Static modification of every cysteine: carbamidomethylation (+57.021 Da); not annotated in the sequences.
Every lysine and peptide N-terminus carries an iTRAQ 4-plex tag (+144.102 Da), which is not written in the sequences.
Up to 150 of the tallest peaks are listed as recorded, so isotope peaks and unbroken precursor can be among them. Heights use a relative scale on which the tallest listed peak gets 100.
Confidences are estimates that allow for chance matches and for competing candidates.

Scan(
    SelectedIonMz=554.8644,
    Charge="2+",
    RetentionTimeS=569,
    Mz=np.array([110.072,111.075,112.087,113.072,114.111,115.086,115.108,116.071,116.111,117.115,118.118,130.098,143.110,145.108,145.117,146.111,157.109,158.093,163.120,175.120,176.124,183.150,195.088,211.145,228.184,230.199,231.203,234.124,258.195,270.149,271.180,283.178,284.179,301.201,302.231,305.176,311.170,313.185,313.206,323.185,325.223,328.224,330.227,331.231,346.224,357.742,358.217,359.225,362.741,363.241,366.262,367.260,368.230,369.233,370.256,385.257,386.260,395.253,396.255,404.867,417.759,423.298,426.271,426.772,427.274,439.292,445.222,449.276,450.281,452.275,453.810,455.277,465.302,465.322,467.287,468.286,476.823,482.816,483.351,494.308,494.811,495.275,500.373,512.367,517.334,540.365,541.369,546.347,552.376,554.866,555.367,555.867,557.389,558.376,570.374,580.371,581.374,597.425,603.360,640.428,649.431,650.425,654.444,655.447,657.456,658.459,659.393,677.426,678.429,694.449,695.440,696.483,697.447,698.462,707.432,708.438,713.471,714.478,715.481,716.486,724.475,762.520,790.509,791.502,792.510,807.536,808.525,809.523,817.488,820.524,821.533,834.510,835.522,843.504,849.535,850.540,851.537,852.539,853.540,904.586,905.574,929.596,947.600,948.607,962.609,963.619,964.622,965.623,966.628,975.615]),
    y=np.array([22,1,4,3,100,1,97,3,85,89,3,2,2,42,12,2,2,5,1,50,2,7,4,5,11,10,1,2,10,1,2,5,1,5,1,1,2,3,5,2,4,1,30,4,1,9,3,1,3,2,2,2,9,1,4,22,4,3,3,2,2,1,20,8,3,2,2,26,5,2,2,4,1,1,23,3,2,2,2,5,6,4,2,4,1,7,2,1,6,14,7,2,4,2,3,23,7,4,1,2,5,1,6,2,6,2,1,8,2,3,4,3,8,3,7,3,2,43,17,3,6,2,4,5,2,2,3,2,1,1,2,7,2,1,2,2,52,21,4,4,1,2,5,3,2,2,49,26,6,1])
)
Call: LHGKPIR
Reliability: near certain
Elemental formula: C45[13C]6H89N15[15N]2O10
Calculated monoisotopic mass: 1107.7120 Da
Mass error: +2.0 ppm
Cleavages seen: 6 of 6
From protein: Polypyrimidine tract-binding protein 1 (PTBP1, P26599)
Residues: 425-431
Species: Homo sapiens
Precursor neutral mass: 1107.714 Da
What each peak is:
110.072: immonium H
111.075: immonium H 13C
112.087: immonium R-NH3
114.111: reporter ion
115.108: reporter ion
116.111: reporter ion
117.115: reporter ion
118.118: reporter ion 13C
157.109: y1-H2O
158.093: y1-NH3
175.120: y1
176.124: y1 13C
183.150: int. PI-CO
195.088: int. HG
211.145: int. PI
230.199: a1
231.203: a1 13C
258.195: b1
271.180: y2-NH3
302.231: int. GK-CO
330.227: int. GK
331.231: int. GK 13C
357.742: y5 2+
362.741: b4 2+
363.241: b4 2+ 13C
367.260: a2
368.230: y3-NH3
369.233: y3-NH3 13C
370.256: int. KP
385.257: y3
386.260: y3 13C
395.253: b2
417.759: y6-NH3 2+
426.271: y6 2+
426.772: y6 2+ 13C
427.274: y6 2+ 13C2
452.275: b3
467.287: int. HGK
468.286: int. HGK 13C
540.365: int. GKPI
541.369: int. GKPI 13C
546.347: prec-NH3 2+
554.866: prec 2+
555.367: prec 2+ 13C
555.867: prec 2+ 13C2
640.428: y4-NH3
657.456: y4
658.459: y4 13C
696.483: a4
697.447: y5-NH3
714.478: y5
715.481: y5 13C
716.486: y5 13C2
724.475: b4
821.533: b5
834.510: y6-NH3
851.537: y6
852.539: y6 13C
853.540: y6 13C2

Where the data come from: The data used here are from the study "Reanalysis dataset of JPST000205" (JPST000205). Source organism: Homo sapiens. Cleaved with trypsin. Spectra were acquired on LTQ Orbitrap Velos.